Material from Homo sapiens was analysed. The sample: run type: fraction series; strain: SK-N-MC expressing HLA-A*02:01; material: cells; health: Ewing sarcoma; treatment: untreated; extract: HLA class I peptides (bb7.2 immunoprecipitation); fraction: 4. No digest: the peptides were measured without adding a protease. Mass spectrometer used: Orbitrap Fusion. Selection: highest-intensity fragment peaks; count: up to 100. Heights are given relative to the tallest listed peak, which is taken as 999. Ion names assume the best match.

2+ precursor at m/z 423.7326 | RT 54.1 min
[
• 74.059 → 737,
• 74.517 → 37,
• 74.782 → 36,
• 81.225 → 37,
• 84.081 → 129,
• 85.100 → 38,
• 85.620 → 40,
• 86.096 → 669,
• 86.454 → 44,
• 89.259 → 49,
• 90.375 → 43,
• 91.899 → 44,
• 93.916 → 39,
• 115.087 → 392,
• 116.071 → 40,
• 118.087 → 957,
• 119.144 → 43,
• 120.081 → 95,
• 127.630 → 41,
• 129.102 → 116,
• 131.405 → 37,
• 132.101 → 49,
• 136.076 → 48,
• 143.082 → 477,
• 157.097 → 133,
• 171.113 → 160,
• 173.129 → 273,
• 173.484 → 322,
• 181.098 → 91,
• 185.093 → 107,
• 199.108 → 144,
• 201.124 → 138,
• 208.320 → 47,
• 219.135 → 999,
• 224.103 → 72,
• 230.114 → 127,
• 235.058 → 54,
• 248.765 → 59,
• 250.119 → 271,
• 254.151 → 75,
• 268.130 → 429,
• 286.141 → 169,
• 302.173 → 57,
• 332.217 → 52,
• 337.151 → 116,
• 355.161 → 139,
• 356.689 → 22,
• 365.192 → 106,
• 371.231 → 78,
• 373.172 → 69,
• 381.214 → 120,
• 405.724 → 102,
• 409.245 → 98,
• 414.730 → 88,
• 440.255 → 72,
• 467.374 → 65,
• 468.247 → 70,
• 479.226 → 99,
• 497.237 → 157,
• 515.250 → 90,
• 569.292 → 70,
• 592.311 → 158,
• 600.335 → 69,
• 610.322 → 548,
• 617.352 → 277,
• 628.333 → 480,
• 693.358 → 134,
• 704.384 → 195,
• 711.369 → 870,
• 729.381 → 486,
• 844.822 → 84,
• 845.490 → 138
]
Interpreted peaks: y(2) at 219.135 | y(1) at 118.087 | b(8)-H2O at 711.369 | imm T at 74.059 | imm L/I at 86.096 | b(7)-H2O at 610.322 | b(8) at 729.381 | b(7) at 628.333 | b(2) at 143.082 | int. SPT-H2O at 268.130 | a(2) at 115.087 | y(6) at 617.352 | y(7) at 704.384 | int. SPT at 286.141 | int. PT-CO at 171.113 | b(6)-H2O at 497.237 | int. PT at 199.108 | y(2)-H2O at 201.124 | int. SP-CO at 157.097 | b(3) at 230.114 | int. SP at 185.093 | int. PT-H2O at 181.098 | b(6) at 515.250 | prec-H2O²⁺ at 414.730 | int. SPTS at 373.172 | a(7) at 600.335 | int. TSI at 302.173 | y(3) at 332.217
Hits:
- AASPTSITV | 0.98
Modified residues: none
Chemical formula: C36H63N9O14
Precursor error: +1.4 ppm
Explained intensity: 70%
Cleavages seen: 5 of 8
From protein: Neogenin (NEO1, Q92859)
Protein positions: 549-557
Species: Homo sapiens